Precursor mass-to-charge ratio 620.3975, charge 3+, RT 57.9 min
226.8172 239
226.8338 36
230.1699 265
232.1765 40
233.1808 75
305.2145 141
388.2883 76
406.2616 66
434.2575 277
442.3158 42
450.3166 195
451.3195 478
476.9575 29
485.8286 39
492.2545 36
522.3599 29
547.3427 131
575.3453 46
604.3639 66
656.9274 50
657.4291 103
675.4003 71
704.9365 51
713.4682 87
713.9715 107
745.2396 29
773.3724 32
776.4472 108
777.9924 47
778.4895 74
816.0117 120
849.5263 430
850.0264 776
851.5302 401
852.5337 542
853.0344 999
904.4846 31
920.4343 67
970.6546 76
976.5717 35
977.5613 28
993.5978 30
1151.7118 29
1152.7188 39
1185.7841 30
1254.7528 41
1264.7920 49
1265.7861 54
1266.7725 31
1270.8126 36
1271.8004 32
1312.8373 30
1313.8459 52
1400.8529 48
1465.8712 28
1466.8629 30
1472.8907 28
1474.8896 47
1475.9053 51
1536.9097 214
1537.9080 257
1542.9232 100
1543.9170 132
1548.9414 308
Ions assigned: y1 (451.32), y2++ (442.32), y3 (970.65), y3++ (485.83), y7 (1312.84), y7++ (656.93), y8++ (713.47), b1 (434.26), b2 (547.34), b3 (604.36), b4 (675.40), b5 (776.45), b7 (976.57), b8++ (704.94), a1 (406.26), tag ion (305.21), y8++ iso1 (713.97)
Peptide: [TMTpro]-ELGATLSK[TMTpro]K[TMTpro] [50%] or [TMTpro]-EIGATLSK[TMTpro]K[TMTpro] [50%]
The I/L forms fit the peaks equally well.

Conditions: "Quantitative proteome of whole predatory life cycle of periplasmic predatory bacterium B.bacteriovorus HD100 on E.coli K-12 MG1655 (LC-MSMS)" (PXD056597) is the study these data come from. Taxonomy: Bdellovibrio bacteriovorus HD100. Sample conditions: strain: HD100 and K-12 MG1655; material: cell pellet; genotype: wild type; medium: Ca/HEPES buffer. The digestion used trypsin. Instrument for these spectra: Orbitrap Fusion Lumos.